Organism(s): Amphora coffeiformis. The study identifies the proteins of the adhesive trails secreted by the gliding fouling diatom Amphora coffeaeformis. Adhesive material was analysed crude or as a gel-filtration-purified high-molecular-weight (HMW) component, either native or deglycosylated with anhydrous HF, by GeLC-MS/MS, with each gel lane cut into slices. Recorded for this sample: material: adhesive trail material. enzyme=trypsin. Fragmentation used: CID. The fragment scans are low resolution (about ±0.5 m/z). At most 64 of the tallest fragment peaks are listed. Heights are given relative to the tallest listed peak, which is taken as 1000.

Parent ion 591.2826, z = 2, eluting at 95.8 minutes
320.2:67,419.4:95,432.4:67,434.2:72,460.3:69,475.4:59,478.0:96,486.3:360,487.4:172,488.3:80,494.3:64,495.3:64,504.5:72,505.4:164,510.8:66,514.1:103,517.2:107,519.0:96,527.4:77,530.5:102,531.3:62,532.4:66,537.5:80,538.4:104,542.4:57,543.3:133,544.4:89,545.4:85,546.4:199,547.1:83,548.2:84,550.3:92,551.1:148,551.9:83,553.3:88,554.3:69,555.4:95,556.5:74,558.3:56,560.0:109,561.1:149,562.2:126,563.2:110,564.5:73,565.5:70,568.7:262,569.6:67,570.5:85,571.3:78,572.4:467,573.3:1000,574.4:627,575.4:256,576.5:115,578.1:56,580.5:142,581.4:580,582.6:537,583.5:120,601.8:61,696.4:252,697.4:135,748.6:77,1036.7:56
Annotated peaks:
m/z 581.4: b4+
m/z 486.3: y4+
m/z 696.4: b5+
m/z 697.4: b5+ iso1
m/z 748.6: y6+
m/z 434.2: b3+
m/z 320.2: b2+
Peptide call: (cam)-FDNFDPNKK, less likely; FD(cam)NFDPNKK, less likely
Measured neutral mass: 1180.551 Da